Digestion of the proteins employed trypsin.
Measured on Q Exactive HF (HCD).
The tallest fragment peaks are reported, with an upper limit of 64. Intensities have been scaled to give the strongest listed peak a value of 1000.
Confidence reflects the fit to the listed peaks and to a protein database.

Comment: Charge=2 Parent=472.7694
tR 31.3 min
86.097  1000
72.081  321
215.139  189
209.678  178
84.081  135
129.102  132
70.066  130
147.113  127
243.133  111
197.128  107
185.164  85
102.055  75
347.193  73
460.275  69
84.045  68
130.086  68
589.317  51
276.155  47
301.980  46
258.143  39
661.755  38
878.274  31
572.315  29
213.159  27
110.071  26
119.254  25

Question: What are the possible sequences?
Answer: ELLELAEK (very high)

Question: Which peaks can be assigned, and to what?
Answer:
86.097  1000 imm(L/I)
72.081  321 unassigned
215.139  189 a2
209.678  178 unassigned
84.081  135 imm(K-NH3)
129.102  132 y1-H2O
70.066  130 unassigned
147.113  127 y1
243.133  111 b2
197.128  107 unassigned
185.164  85 unassigned
102.055  75 a1
347.193  73 y3
460.275  69 y4
84.045  68 imm(E-H2O)
130.086  68 y1-NH3
589.317  51 y5
276.155  47 y2
301.980  46 unassigned
258.143  39 y2-H2O
661.755  38 unassigned
878.274  31 unassigned
572.315  29 unassigned
213.159  27 unassigned
110.071  26 unassigned
119.254  25 unassigned

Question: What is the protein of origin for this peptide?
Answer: Uridine 5'-monophosphate synthase (LOC123445537, F2E520, Hordeum vulgare), residues 259 to 266.